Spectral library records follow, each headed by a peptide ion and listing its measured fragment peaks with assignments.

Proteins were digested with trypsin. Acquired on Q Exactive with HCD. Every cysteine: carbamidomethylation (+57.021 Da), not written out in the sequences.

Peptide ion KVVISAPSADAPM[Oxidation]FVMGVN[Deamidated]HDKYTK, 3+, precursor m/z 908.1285
197.165 17
199.144 18 internal-VV
199.180 16
200.175 16 a2+
210.160 14 b2-H2O+
213.159 13 internal-VI
225.098 14 internal-N[Deamidated]H-CO
228.170 18 b2+
238.118 16 internal-SAP-H2O
245.095 61 internal-PM[Oxidation]
248.160 27 y2+
253.092 12 internal-N[Deamidated]H
256.129 13 internal-SAP
258.160 12
282.181 13
299.244 16 a3+
309.228 28 b3-H2O+
327.239 45 b3+
343.161 14 internal-SAPS
353.218 16
371.155 69 internal-PSAD
392.163 23 internal-PM[Oxidation]F
396.208 18 y6++
411.223 30 y3+
412.328 25 a4+
424.182 13
440.323 43 b4+
442.193 45 internal-PSADA
485.308 16
491.232 17 internal-PM[Oxidation]FV
527.355 15 b5+
539.318 44 y4+
569.326 16
570.397 24 a6+
580.382 12 b6-H2O+
598.392 65 b6+
654.346 25 y5+
791.404 100 y6+
842.394 21 y14++
878.419 14
888.421 13 y7-H2O+
906.433 78 y7+
968.540 26 b10+
1022.480 12
1030.995 23 y19-CH4SO++
1039.578 79 b11+
1044.511 18 y9-H2O+
1053.988 18 y19-H2O++
1062.520 63 y9+
1062.992 31 y19++
1063.501 61 y19++ M+1
1098.508 12 y20++
1118.539 43
1142.027 16 y21++
1169.041 12
1175.551 21 y10-H2O+
1193.563 64 y10+
1198.568 12 y22++
1247.583 19
1283.668 14 b13+
1292.632 20 y11+
1439.702 19 y12+
1619.791 26 y14-CH4SO+
1683.791 23 y14+
Estimated confidence: 0.90
Alternatives: KVVISAPSADAP[Oxidation]MFVMGVN[Deamidated]HDKYTK (confidence 0.05)